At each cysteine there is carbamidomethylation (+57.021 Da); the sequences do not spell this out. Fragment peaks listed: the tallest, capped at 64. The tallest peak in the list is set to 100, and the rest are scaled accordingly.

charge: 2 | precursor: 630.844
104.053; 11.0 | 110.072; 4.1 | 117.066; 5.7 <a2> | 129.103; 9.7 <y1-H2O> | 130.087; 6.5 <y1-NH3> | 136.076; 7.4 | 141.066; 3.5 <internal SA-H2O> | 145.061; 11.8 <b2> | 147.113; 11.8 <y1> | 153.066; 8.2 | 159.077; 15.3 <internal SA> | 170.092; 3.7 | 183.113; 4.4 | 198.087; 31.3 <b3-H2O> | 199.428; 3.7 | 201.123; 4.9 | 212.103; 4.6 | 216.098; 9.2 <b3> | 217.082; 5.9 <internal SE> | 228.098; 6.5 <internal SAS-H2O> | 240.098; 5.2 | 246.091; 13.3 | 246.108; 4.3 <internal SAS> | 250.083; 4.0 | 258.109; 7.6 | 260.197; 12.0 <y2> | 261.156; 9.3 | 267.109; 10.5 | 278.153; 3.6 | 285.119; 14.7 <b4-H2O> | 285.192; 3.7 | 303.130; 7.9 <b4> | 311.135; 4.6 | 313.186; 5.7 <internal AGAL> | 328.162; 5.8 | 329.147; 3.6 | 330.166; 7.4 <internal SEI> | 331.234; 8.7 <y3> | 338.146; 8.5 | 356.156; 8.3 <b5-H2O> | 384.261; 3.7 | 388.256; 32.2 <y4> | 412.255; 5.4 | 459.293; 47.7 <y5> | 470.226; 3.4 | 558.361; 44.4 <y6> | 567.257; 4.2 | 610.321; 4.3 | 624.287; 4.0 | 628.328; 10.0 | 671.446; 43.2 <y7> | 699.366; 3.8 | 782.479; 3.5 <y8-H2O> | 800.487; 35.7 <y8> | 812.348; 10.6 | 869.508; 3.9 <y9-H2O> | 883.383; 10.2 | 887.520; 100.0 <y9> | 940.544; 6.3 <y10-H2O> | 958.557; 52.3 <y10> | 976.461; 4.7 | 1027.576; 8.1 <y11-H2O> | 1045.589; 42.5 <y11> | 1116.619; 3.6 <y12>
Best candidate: GSASASEIVAGALK (confidence 99%)
Modifications: none; Chemical formula: C53H93N15O20; Share of listed intensity explained: 76%; Observed mass: 1259.673 Da; Residues the ladder does not order: G1-S2

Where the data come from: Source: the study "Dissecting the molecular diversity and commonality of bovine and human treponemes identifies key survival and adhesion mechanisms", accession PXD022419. Conditions of this sample: organism: Treponema phagedenis; material: cell pellet. Digestion of the proteins employed trypsin. Instrument = Q Exactive.